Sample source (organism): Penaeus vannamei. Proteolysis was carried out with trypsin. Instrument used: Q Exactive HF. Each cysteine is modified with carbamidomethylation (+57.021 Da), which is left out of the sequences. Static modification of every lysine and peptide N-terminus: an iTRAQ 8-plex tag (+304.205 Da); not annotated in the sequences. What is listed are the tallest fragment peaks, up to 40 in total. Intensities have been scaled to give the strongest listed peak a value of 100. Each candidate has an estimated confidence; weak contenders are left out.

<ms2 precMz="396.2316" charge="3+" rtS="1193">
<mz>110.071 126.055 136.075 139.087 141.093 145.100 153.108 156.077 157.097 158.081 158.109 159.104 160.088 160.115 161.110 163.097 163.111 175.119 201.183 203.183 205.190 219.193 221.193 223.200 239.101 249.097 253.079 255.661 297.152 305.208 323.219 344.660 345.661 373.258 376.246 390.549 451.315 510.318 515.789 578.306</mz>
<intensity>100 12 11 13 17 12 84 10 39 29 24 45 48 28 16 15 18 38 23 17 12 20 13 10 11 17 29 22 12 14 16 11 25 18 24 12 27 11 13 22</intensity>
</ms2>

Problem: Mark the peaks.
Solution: 110.071 (imm H); 175.119 (y1); 255.661 (y4²⁺); 373.258 (y3); 376.246 (b1); 510.318 (y4); 578.306 (b3)

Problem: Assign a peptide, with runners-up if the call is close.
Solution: ASDVHVVR, good, 95%

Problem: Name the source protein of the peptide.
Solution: Vacuolar protein sorting-associated protein 29 (C7M84_007306, A0A423TCK0), residues 53 to 60.

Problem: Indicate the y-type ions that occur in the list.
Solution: y1, y3 and y4.

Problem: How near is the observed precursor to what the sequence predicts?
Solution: That is an error of -3.6 ppm, since the calculated m/z is 396.2330.

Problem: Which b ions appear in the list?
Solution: b1 and b3.